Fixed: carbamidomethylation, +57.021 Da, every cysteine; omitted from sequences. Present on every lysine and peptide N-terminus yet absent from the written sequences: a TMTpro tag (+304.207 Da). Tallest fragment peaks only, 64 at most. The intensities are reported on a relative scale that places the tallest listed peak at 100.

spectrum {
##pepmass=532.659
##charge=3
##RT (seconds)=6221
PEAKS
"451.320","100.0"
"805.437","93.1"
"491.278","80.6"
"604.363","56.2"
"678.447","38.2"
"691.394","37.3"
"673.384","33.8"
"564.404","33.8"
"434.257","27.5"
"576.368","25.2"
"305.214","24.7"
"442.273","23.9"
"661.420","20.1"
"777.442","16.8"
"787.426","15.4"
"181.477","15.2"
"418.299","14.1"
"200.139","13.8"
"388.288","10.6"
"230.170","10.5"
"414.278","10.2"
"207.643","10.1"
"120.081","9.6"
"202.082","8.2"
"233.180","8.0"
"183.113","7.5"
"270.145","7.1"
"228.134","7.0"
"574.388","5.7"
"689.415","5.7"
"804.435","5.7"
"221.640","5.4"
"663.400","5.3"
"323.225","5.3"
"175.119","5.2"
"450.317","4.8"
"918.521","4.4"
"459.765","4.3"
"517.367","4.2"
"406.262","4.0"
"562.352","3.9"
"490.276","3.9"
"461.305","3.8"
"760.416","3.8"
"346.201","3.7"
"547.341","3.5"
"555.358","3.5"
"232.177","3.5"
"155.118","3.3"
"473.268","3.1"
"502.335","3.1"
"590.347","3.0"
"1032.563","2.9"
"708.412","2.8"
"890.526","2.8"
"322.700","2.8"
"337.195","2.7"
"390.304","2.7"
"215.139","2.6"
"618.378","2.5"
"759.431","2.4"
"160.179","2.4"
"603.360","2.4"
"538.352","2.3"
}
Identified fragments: internal-NI-CO 200.139; internal-SN 202.082; internal-NI 228.134; tag ion 305.214; a1 406.262; b1 434.257; y1 451.320; b2-H2O 473.268; b2 491.278; y2 564.404; a3 576.368; b3 604.363; y3-NH3 661.420; a4 663.400; b4-H2O 673.384; y3 678.447; b4 691.394; a5 777.442; b5-H2O 787.426; b5 805.437; a6 890.526; b6 918.521; b7 1032.563
Rank 1: EGLSNINLK
Certainty: 99%
Molecular formula: C58[13C]14H124N14[15N]4O21
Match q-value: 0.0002
Neutral mass: 1594.955 Da
Residues the ladder does not order: none

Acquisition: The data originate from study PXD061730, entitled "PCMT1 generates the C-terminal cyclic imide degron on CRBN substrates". The study covers Homo sapiens and Mus musculus. Protein digestion was performed with trypsin. The instrument was Orbitrap Eclipse, and the fragmentation method was HCD.